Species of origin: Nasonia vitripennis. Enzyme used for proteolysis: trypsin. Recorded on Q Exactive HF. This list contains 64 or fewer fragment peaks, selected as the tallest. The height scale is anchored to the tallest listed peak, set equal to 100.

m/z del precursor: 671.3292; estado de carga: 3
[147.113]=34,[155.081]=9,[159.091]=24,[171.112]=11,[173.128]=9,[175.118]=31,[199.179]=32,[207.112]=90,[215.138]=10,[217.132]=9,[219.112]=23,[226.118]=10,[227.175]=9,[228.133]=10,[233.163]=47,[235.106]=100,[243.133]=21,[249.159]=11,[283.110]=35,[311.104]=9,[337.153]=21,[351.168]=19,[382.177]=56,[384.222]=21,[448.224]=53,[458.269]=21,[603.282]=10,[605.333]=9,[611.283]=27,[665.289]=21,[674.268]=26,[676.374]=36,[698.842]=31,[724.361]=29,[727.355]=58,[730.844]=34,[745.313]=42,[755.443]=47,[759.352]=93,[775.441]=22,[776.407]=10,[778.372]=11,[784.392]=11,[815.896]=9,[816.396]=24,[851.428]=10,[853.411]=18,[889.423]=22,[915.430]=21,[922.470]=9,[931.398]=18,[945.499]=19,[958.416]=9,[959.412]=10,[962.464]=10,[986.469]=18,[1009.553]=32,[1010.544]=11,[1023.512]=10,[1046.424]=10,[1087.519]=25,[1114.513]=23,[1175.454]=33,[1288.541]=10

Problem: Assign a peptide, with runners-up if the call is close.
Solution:
- YAFLGPFETAHLNAEGM[+15.9949]K: 0.90

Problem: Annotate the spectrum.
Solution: 147.113 is y1, 207.112 is a2, 235.106 is b2, 351.168 is y3, 382.177 is b3, 665.289 is y6, 698.842 is y13-CH4SO++, 727.355 is y14-CH4SO++, 730.844 is y13++, 759.352 is y14++, 778.372 is y7, 815.896 is y15++, 851.428 is y8-CH4SO, 889.423 is y16++, 915.430 is y8, 922.470 is y9-CH4SO, 986.469 is y9, 1023.512 is y10-CH4SO, 1087.519 is y10

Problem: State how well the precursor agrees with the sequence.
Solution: The calculated m/z comes out at 671.3243, for an error of +7.4 ppm.

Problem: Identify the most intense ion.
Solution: The m/z 235.106 peak is b2, meaning the first 2 residues (YA), charge 1+.